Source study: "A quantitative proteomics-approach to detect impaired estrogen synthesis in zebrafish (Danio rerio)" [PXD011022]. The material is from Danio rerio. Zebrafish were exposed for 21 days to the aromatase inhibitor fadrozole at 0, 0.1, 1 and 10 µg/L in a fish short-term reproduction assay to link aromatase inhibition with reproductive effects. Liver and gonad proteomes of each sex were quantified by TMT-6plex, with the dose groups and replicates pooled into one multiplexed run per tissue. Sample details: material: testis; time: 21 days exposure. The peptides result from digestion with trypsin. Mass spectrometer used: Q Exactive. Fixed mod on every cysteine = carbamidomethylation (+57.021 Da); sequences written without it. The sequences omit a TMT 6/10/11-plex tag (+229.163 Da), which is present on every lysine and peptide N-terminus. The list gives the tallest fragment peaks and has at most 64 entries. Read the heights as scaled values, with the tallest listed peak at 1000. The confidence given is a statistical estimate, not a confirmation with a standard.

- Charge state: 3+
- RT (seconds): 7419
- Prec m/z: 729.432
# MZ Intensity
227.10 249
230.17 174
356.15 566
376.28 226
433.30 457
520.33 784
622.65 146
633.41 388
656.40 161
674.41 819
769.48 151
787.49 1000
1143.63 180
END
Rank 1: IMLSLPEEVQALISGK - probable, 90%
Share of listed intensity explained: 94%
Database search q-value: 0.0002
Ions assigned: [(787.49, "b5"), (674.41, "b4"), (520.33, "y3"), (356.15, "int. PEE"), (433.30, "y2"), (633.41, "y4"), (227.10, "int. PE"), (376.28, "y1"), (230.17, "tag ion"), (656.40, "b4-H2O"), (769.48, "b5-H2O")]